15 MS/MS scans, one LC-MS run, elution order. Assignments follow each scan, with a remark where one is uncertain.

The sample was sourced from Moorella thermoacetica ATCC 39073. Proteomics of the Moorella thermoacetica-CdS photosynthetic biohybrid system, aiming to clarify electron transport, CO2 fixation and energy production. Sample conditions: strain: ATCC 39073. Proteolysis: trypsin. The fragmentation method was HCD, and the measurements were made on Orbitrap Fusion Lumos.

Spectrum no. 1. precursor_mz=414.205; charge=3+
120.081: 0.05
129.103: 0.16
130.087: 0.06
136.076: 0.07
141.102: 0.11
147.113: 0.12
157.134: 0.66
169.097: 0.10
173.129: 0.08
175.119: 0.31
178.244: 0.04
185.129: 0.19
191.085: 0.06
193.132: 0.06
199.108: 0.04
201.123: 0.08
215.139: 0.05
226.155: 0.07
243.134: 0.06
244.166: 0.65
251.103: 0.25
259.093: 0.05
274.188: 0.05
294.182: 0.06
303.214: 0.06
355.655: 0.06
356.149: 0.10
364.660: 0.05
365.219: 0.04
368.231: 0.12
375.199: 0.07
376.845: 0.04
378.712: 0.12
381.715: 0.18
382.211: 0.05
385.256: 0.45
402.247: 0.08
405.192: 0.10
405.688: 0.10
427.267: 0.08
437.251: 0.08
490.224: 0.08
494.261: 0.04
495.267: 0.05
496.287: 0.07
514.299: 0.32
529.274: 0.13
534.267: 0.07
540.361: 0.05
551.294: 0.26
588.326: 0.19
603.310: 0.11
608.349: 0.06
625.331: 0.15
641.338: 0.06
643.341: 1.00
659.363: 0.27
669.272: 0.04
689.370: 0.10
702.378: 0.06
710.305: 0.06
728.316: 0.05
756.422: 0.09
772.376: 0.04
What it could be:
1. LPEEMTEHVR (prob. 0.90)
Intensity explained: 6%
Bond coverage: 4 of 9
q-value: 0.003
Precursor neutral mass: 1239.593 Da
Fragment assignments: y1 175.119; y2 274.188; y5 641.338; y6 772.376; b2-18 193.132
Likely co-fragmented peptide: ALEEPLR/2 at m/z 414.23, with b2 185.129; y3 385.256; y4 514.299; y5 643.341; y6 756.422

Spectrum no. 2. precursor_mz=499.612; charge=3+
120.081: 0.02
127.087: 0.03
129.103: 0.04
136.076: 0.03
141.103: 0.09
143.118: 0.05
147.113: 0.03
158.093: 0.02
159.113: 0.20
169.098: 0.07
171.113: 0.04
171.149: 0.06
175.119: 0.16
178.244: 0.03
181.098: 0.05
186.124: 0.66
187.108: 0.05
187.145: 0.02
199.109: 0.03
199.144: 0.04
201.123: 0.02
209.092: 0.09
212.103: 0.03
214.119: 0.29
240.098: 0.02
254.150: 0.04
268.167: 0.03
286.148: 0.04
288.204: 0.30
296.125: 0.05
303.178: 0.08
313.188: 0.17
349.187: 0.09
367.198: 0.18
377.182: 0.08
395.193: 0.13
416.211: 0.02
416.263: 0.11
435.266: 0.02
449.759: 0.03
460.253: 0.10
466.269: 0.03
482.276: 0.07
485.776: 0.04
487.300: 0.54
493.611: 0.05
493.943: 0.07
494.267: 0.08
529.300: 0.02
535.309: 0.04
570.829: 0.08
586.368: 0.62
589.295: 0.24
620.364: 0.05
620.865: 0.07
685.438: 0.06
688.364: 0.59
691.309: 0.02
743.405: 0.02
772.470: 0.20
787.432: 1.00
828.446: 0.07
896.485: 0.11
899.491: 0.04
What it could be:
1. QEVAVARPDGSLVR (prob. 0.90)
Intensity explained: 8%
Bond coverage: 6 of 13
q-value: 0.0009
Organism: Moorella thermoacetica
Precursor neutral mass: 1495.814 Da
Fragment assignments: y1 175.119; y7 743.405; y9(2+) 485.776; y10(2+) 535.309; y11(2+) 570.829; y12(2+) 620.364; y1-17 158.093; b2-18 240.098; precursor-18(3+) 493.611; precursor-18(3+)+i 493.943; y12(2+)+i 620.865
Likely co-fragmented peptide: EPSVVAIQR/2 at m/z 499.79, with y2 303.178; y3 416.263; y4 487.300; y5 586.368; y6 685.438; y7 772.470

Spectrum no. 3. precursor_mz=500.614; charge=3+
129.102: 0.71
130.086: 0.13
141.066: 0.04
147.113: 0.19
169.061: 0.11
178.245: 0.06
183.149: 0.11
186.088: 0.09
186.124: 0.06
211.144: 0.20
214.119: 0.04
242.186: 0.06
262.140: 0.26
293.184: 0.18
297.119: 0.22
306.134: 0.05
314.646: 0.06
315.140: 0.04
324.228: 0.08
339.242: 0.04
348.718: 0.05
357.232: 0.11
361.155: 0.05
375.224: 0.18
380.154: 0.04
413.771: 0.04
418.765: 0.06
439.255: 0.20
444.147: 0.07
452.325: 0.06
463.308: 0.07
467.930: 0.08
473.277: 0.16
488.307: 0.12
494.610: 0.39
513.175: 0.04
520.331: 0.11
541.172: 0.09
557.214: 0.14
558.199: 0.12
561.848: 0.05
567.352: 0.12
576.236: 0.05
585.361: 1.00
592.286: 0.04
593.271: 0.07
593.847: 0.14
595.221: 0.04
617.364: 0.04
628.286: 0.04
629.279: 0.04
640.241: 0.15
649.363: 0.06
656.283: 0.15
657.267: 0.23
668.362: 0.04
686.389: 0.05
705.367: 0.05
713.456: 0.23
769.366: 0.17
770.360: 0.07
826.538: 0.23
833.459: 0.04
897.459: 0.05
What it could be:
1. QGQM[Oxidation]NVLKPLIDK (prob. 0.99)
Intensity explained: 83%
Bond coverage: 12 of 12
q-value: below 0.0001
Organism: Moorella thermoacetica
Precursor neutral mass: 1498.820 Da
Fragment assignments: y1 147.113; y2 262.140; y3 375.224; y4 488.307; y5 585.361; y5(2+) 293.184; y6 713.456; y6(2+) 357.232; y7 826.538; y7(2+) 413.771; y8(2+) 463.308; y9(2+) 520.331; y10(2+) 593.847; y12(2+) 686.389; b2 186.088; y1-18 129.102; y1-17 130.086; y5-18 567.352; y6-17(2+) 348.718; y10-64(2+) 561.848; y11-17(2+) 649.363; b2-17 169.061; b3-17 297.119; b5-18 557.214; b5-17 558.199; b6-18 656.283; b6-17 657.267; b7-18 769.366; b8-18 897.459; b12-18(2+) 668.362; precursor-18(3+) 494.610; internal-PL-28 183.149; internal-NV-28 186.124; internal-PL 211.144; internal-NV 214.119; internal-LK 242.186; internal-PLI 324.228; internal-LKP 339.242; internal-M[Oxidation]NV 361.155; internal-PLID 439.255; internal-LKPL 452.325

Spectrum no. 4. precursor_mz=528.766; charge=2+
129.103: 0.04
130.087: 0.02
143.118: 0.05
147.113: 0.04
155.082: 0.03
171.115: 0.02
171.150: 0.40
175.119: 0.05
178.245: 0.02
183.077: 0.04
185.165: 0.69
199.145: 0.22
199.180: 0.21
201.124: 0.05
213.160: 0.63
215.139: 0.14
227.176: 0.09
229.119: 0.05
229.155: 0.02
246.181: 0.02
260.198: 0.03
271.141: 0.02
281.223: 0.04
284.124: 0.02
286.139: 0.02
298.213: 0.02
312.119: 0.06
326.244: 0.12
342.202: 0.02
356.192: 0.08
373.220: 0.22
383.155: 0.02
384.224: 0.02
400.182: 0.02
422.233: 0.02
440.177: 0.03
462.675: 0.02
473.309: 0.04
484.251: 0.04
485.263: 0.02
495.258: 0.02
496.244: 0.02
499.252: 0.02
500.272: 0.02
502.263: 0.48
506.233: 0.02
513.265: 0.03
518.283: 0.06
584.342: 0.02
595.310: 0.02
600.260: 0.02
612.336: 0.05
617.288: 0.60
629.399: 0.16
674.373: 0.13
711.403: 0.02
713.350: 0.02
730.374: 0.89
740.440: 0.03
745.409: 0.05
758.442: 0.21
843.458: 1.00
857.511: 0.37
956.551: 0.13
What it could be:
1. [Gln->pyro-Glu]-QAEAGVEELK (prob. 0.90)
Intensity explained: 8%
Bond coverage: 7 of 9
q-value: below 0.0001
Precursor neutral mass: 1055.517 Da
Fragment assignments: y1 147.113; y2 260.198; y4 518.283; y6 674.373; y7 745.409; b2 183.077; b3 312.119; b4 383.155; b5 440.177; y1-18 129.103; y1-17 130.087; y4-18 500.272; a2 155.082; a3 284.124
Likely co-fragmented peptide: VLILDEPTR/2 at m/z 528.31, with y1 175.119; b2 213.160; b3 326.244; y3 373.220; y4 502.263; y5 617.288; y6 730.374; y7 843.458

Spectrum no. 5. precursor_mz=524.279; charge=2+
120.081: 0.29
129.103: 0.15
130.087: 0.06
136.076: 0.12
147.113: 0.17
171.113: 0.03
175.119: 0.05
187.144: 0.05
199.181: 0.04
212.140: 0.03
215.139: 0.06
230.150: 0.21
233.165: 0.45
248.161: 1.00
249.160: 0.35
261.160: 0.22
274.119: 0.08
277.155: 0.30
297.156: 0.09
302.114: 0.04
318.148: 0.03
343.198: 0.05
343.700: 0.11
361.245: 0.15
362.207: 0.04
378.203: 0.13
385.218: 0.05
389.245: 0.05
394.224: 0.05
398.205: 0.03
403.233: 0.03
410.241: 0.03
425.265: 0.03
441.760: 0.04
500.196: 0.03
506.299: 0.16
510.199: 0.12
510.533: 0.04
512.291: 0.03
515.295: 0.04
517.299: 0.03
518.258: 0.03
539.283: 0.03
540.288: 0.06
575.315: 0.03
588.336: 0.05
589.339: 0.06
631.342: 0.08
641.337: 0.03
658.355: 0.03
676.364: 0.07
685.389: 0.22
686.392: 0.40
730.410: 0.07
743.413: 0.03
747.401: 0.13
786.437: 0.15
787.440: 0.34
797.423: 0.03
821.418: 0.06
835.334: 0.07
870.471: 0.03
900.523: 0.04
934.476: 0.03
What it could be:
1. LGM[Oxidation]VIDLDR (prob. 0.90)
Intensity explained: 6%
Bond coverage: 7 of 8
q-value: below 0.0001
Organism: Moorella thermoacetica
Precursor neutral mass: 1046.543 Da
Fragment assignments: y1 175.119; y3 403.233; y4 518.258; y5 631.342; y6 730.410; y8 934.476; b2 171.113; b3 318.148; y3-18 385.218; y8-64 870.471; b5-18 512.291
Likely co-fragmented peptide: FLTPAQLEK/2 at m/z 523.80, with y1 147.113; b2 261.160; b3 362.207; y4 517.299; y5 588.336; b6 658.355; y6 685.389; y7 786.437

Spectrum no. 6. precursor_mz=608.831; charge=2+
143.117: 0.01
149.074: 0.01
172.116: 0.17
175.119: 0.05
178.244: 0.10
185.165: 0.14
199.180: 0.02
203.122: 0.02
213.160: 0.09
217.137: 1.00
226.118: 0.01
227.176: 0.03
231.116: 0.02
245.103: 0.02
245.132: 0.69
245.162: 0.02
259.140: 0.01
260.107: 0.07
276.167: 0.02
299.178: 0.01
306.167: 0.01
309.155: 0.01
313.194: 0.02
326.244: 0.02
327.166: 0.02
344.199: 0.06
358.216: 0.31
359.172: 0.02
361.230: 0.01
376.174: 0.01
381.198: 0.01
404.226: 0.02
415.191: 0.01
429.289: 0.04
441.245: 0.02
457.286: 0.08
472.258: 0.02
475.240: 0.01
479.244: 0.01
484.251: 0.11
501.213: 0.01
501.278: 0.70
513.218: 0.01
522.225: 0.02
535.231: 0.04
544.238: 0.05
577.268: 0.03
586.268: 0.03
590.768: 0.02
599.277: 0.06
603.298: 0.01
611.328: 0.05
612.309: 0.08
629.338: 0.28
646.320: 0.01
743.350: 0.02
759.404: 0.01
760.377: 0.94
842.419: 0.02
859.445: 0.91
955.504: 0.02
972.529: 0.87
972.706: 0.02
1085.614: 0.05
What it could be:
1. MIIVMQPGATR (prob. 0.99)
Intensity explained: 90%
Bond coverage: 9 of 10
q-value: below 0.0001
Precursor neutral mass: 1215.647 Da
Fragment assignments: y1 175.119; y2 276.167; y4 404.226; y5 501.278; y6 629.338; y7 760.377; y8 859.445; y9 972.529; y10 1085.614; b2 245.132; b3 358.216; b4 457.286; y2-17 259.140; y5-17 484.251; y6-18 611.328; y6-17 612.309; y6-18(2+) 306.167; y7-17 743.350; y8-17 842.419; y9-17 955.504; a2 217.137; a4 429.289; internal-IV-28 185.165; internal-II-28 199.180; internal-VM-28 203.122; internal-IV 213.160; internal-QP 226.118; internal-II 227.176; internal-VM 231.116; internal-MQ 260.107; internal-IIV 326.244; internal-PGAT 327.166; internal-IVM 344.199; internal-VMQ 359.172; internal-IVMQ 472.258

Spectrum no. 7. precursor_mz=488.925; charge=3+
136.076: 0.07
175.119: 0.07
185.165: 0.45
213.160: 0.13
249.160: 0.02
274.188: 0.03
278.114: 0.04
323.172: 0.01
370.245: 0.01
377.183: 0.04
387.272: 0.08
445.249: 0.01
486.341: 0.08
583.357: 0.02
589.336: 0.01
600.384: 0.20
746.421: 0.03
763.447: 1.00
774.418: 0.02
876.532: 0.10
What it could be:
1. SHAPWAQEIAGGLK (prob. 0.60)
Precursor neutral mass: 1463.753 Da
Fragment assignments: -
Likely co-fragmented peptide: VIYNVLVR/2 at m/z 488.30, with y1 175.119; b2 213.160; y2 274.188; y3 387.272; y4 486.341; b5 589.336; y5 600.384; y6 763.447; y7 876.532

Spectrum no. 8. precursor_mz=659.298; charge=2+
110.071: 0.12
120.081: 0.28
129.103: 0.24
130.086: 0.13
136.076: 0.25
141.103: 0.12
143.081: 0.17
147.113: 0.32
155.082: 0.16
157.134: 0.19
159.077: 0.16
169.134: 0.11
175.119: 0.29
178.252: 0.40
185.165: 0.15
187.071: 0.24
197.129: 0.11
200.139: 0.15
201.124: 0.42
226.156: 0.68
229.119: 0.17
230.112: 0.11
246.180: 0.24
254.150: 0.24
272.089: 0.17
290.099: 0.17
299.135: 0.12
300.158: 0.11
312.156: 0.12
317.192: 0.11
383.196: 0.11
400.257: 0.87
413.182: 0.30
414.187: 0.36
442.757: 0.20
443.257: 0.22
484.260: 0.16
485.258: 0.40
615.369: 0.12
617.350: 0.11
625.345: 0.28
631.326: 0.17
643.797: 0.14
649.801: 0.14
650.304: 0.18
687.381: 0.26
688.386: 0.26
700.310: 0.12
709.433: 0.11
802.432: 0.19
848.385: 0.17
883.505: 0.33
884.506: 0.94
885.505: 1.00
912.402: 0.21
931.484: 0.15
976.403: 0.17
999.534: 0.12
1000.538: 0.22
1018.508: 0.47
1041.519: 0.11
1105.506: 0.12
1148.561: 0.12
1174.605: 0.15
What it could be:
1. DIIEM[Oxidation]YM[Oxidation]NTR (prob. 0.90)
Intensity explained: 9%
Bond coverage: 4 of 9
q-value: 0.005
Precursor neutral mass: 1316.581 Da
Fragment assignments: y1 175.119; y5 700.310; y7 976.403; b2 229.119; a2 201.124; immonium Y 136.076

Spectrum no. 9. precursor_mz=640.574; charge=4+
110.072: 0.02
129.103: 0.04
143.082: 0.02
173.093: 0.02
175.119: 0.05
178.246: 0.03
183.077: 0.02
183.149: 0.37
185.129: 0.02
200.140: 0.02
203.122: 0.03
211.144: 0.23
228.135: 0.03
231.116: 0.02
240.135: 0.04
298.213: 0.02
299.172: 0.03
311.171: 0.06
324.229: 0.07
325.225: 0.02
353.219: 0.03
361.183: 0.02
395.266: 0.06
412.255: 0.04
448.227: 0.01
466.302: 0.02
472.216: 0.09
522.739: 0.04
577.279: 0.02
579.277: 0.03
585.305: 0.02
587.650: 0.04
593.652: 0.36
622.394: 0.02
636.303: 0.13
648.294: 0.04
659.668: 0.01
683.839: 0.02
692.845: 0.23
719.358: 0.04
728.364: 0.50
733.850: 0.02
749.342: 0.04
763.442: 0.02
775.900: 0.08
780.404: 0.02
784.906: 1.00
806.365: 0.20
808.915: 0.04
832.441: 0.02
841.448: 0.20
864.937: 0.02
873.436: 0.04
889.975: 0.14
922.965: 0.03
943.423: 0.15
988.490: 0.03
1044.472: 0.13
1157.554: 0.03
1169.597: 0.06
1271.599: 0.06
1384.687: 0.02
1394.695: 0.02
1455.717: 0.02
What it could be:
1. EAGVQVMVEGPGHVPLNHVETTMK (prob. 0.90)
Intensity explained: 6%
Bond coverage: 6 of 23
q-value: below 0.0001
Precursor neutral mass: 2558.267 Da
Fragment assignments: y10 1169.597; y10(2+) 585.305; y14(2+) 780.404; y15(2+) 808.915; y16(2+) 873.436; y17(2+) 922.965; y18(2+) 988.490; y1-18 129.103; b2-18 183.077; a2 173.093; immonium H 110.072
Likely co-fragmented peptide: AAPIIAINLTHGTGTEADR/3 at m/z 641.01, with b2 143.082; y1 175.119; b3 240.135; b4 353.219; y3 361.183; b5 466.302; y6 648.294; y7 749.342; y8 806.365; y9 943.423; y10 1044.472; y11 1157.554; y12 1271.599; y13 1384.687; y14 1455.717

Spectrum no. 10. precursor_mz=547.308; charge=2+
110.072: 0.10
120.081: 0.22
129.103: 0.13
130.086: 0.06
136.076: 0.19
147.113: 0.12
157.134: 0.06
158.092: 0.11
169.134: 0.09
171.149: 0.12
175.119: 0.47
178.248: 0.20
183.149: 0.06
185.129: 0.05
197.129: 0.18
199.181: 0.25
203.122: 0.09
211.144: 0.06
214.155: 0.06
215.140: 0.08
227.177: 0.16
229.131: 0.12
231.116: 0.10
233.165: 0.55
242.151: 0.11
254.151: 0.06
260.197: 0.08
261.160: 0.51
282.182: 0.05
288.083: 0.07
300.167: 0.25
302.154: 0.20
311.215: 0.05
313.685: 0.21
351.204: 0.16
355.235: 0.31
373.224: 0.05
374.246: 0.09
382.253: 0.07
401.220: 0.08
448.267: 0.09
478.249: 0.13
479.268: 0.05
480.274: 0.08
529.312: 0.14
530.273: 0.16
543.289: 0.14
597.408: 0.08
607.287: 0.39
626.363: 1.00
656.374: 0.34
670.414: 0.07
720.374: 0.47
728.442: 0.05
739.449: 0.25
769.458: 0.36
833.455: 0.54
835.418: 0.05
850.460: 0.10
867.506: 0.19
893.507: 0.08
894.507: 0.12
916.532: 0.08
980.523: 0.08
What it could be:
1. IFIIEVM[Oxidation]GR (prob. 0.99)
Intensity explained: 42%
Bond coverage: 6 of 8
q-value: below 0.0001
Precursor neutral mass: 1092.601 Da
Fragment assignments: y1 175.119; y4 478.249; y5 607.287; y6 720.374; y7 833.455; y8 980.523; b2 261.160; b3 374.246; y1-17 158.092; y4-17(2+) 231.116; y5-64 543.289; y6-64 656.374; y7-64 769.458; y8-64 916.532; a2 233.165; immonium F 120.081

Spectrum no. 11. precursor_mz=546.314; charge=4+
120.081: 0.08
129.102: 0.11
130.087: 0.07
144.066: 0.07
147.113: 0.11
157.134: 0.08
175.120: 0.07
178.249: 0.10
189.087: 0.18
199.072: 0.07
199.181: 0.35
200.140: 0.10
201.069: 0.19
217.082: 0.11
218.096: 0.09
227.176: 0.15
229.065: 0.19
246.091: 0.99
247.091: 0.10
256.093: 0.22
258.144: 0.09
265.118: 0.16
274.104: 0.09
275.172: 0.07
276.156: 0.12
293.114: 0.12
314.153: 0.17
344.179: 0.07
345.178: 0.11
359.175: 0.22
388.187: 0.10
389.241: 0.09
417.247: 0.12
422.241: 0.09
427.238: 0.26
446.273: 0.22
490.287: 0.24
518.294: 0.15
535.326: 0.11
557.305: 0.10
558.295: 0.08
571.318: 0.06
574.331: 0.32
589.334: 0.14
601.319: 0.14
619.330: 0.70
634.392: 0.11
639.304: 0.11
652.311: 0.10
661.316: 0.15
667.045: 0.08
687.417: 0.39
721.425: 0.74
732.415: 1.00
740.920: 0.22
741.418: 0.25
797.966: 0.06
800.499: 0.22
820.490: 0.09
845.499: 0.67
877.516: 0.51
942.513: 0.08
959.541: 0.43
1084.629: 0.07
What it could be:
1. ALLRPLGEPHPLEGIATLER (prob. 0.90)
Intensity explained: 9%
Bond coverage: 6 of 19
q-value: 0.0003
Organism: Moorella thermoacetica
Precursor neutral mass: 2181.227 Da
Fragment assignments: y1 175.120; y3 417.247; y4 518.294; y5 589.334; b10 1084.629; b14(2+) 740.920; y5-18 571.318; a2 157.134; b14(2+)+i 741.418
Likely co-fragmented peptide: MNIIETLEK/2 at m/z 545.79, with y1 147.113; b2 246.091; y2 276.156; b3 359.175; y3 389.241; y4 490.287; y5 619.330; y6 732.415; y7 845.499; y8 959.541

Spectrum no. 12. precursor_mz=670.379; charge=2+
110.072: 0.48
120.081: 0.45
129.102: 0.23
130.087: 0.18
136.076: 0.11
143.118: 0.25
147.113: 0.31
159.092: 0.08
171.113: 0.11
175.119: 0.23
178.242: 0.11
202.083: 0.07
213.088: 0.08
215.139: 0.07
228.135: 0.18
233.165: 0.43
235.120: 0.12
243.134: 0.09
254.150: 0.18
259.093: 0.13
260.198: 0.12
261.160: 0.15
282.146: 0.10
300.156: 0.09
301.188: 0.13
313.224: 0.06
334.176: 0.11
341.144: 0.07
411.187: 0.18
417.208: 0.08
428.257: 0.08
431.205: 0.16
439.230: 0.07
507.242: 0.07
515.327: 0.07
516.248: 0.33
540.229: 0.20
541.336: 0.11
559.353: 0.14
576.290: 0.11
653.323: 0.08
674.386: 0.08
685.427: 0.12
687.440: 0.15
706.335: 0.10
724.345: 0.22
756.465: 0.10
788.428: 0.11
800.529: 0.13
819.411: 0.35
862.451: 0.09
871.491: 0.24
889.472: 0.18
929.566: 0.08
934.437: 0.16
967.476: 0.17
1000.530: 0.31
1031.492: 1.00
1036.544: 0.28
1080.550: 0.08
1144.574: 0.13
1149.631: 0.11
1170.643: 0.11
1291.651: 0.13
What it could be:
1. [Gln->pyro-Glu]-QGIEELKGELIK (prob. 0.99)
Intensity explained: 23%
Bond coverage: 8 of 11
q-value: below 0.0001
Precursor neutral mass: 1338.743 Da
Fragment assignments: y1 147.113; y2 260.198; y5 559.353; y6 687.440; y7 800.529; y8 929.566; b3 282.146; b4 411.187; b5 540.229; b6 653.323; b9 967.476; b10 1080.550; y1-18 129.102; y1-17 130.087; y5-18 541.336; a3 254.150; internal-GIE 300.156
Likely co-fragmented peptide: LFNSASVFLPDGSVHTYR/3 at m/z 670.68, with y1 175.119; b2 261.160; y3 439.230; y4 576.290; y7 819.411; y8 934.437; y9 1031.492; y10 1144.574; y11 1291.651

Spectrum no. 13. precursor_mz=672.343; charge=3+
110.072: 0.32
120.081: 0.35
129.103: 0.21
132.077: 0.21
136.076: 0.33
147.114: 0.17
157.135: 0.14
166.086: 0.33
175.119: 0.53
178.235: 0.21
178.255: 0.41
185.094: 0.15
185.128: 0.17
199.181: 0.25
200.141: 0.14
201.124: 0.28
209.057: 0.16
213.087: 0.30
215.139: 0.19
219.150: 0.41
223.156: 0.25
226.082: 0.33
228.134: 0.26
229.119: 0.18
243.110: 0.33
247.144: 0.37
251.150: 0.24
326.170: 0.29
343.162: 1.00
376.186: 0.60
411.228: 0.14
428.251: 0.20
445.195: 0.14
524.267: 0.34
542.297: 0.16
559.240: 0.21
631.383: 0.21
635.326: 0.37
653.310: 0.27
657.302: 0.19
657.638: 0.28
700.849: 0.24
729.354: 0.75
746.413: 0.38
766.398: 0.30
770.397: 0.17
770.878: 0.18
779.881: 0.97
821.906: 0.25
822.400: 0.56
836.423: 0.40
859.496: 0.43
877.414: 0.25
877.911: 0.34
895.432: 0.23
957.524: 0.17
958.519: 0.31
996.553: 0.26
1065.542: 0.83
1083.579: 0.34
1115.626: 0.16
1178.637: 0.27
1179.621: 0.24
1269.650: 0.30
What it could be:
1. ETILTGMGESHLDITLER (prob. 0.99)
Intensity explained: 32%
Bond coverage: 11 of 17
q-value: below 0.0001
Precursor neutral mass: 2014.007 Da
Fragment assignments: y1 175.119; y5 631.383; y6 746.413; y7 859.496; y8 996.553; y9 1083.579; y9(2+) 542.297; y11 1269.650; y11(2+) 635.326; y12(2+) 700.849; y13(2+) 729.354; y14(2+) 779.881; y15(2+) 836.423; y14-18(2+) 770.878; b2-18 213.087; b3-18 326.170; immonium H 110.072
Likely co-fragmented peptide: NQEPDDHLGLELEFMAR/3 at m/z 671.98, with b2 243.110; y4 524.267; y5 653.310; y6 766.398; y7 895.432; y9 1065.542; y10 1178.637

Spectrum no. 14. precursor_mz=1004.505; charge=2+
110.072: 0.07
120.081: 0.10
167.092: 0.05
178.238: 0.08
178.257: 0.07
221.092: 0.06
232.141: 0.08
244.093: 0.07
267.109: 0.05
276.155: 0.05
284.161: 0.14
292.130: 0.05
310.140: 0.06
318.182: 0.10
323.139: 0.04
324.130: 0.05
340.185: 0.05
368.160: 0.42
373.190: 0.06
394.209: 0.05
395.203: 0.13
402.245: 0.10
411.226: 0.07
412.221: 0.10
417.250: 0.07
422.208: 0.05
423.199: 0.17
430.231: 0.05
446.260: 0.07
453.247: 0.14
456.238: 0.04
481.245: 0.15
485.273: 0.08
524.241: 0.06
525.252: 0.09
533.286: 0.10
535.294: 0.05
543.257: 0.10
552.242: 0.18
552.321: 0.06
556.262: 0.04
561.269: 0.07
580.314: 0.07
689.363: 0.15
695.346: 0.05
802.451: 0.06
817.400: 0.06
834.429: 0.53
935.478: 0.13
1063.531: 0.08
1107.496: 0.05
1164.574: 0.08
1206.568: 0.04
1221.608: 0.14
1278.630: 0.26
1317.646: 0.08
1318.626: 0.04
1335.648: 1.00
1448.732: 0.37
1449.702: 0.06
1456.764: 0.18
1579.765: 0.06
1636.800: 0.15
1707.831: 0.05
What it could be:
1. DLGHEPTELDVIGWGIEK (prob. 0.90)
Intensity explained: 16%
Bond coverage: 7 of 17
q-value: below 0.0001
Precursor neutral mass: 2006.995 Da
Fragment assignments: y2 276.155; y4 446.260; y6 689.363; y7 802.451; y13 1456.764; b4 423.199; b5 552.242; b10 1107.496; b11 1206.568; a4 395.203; immonium H 110.072

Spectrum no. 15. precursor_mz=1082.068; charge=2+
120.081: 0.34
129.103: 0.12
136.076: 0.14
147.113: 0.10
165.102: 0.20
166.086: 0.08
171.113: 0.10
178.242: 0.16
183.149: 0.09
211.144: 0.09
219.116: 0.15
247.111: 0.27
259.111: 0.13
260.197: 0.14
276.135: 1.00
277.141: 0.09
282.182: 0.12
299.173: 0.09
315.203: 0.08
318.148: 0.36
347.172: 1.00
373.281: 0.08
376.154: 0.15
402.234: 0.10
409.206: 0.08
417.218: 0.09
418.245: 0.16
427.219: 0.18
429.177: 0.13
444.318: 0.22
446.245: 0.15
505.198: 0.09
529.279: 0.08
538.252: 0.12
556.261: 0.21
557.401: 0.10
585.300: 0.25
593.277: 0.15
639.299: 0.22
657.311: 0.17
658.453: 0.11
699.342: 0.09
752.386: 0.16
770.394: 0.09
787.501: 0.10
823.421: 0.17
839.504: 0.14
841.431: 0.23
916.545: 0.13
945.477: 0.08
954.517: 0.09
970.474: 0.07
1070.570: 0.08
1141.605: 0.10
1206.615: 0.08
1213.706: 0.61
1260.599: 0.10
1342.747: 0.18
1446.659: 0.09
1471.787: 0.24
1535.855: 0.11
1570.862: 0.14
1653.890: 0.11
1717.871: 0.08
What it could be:
1. FQAVM[Oxidation]VEEPTVEETIAILK (prob. 0.99)
Intensity explained: 66%
Bond coverage: 15 of 18
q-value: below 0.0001
Precursor neutral mass: 2162.121 Da
Fragment assignments: y1 147.113; y2 260.197; y3 373.281; y4 444.318; y5 557.401; y6 658.453; y7 787.501; y8 916.545; y11 1213.706; y12 1342.747; y13 1471.787; y14 1570.862; b2 276.135; b3 347.172; b4 446.245; b5 593.277; y1-18 129.103; y15-64 1653.890; b2-17 259.111; b5-64 529.279; a4 418.245; internal-AV 171.113; internal-VM[Oxidation]-28 219.116; internal-VM[Oxidation] 247.111; internal-QAV 299.173; internal-AVM[Oxidation] 318.148; internal-M[Oxidation]VE 376.154; internal-AVM[Oxidation]V 417.218; internal-EPTV 427.219; internal-M[Oxidation]VEE 505.198; internal-PTVEE 556.261; internal-PTVEET 657.311; immonium F 120.081
Likely co-fragmented peptide: KPPIVDDNIDSIC[Carbamidomethyl]EIPLAIAAC[Carbamidomethyl]PVGAISPAK/3 at m/z 1082.24, with y3 315.203; y4 402.234; y9 839.504; y11 1070.570; y12 1141.605; y16 1535.855